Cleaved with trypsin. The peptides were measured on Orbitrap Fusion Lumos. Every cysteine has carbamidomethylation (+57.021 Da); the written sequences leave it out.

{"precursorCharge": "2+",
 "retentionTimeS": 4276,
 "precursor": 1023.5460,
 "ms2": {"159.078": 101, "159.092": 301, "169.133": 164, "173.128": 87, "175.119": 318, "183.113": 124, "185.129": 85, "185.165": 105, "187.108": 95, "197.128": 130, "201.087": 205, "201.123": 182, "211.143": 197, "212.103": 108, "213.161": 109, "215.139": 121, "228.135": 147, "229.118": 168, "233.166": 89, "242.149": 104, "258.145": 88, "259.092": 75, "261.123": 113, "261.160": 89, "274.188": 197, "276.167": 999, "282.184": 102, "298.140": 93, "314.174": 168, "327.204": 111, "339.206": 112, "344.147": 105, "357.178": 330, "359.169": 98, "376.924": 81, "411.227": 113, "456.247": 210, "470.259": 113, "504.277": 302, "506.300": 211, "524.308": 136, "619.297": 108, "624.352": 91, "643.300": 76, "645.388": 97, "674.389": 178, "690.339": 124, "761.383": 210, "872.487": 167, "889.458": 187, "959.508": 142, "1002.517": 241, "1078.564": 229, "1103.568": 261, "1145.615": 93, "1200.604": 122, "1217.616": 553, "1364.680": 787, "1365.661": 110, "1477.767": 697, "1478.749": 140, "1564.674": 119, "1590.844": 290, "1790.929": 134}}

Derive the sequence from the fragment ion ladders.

Precursor: m/z 1023.5460; charge: 2+; neutral mass: 2045.077 Da.

y ions read from the C-terminal end; the starting point is water plus a proton (19.018):
y1 175.119: +156.101 = R
y2 276.167: +101.048 = T
y4 504.277: +228.110 = maybe D + L/I, or E + V, or M + P; order not shown
y5 619.297: +115.020 = D
y6 690.339: +71.042 = A
y7 761.383: +71.044 = A
y9 1002.517: +241.134 = maybe L/I + Q; order not shown
y10 1103.568: +101.051 = T
y11 1217.616: +114.048 = N
y12 1364.680: +147.064 = F
y13 1477.767: +113.087 = L/I
y14 1590.844: +113.077 = L/I
y16 1790.929: +200.085 = maybe A + E; order not shown
Gap from the last y ion to MH+: 255.16 = maybe R + V; order not shown

b ions, from the N-terminus, starting at a proton (1.007):
b ion 327.204: +326.197 = residues left unassigned
b ion 456.247: +129.043 = E

Between the cleavages of b 327.204 and y 1790.929, by the precursor mass: 71.04 = A

What the steps support is {255.16}AELLFNT{241.134}AAD{228.110}TR; they leave the rest open. Mass does not tell L from I, so L stands for either.

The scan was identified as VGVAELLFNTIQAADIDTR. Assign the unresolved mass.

- VGV: calculated 255.158, observed 255.16
- IQ: calculated 241.143, observed 241.134
- ID: calculated 228.111, observed 228.110
Peptide mass: 2045.079 Da (calculated).

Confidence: confident, 99%
Explained peaks: y1 = 175.119, y2 = 276.167, y4 = 504.277, y5 = 619.297, y6 = 690.339, y7 = 761.383, y9 = 1002.517, y10 = 1103.568, y11 = 1217.616, y12 = 1364.680, y13 = 1477.767, y14 = 1590.844, y16 = 1790.929, b4 = 327.204, b5 = 456.247, y11-NH3 = 1200.604, internal-TI-H2O = 197.128, internal-AE = 201.087, internal-DI-CO = 201.123, internal-TI = 215.139, internal-GVA = 228.135, internal-DI = 229.118, internal-LF-CO = 233.166, internal-IQ = 242.149, internal-LF = 261.160, internal-DID = 344.147, internal-GVAE = 357.178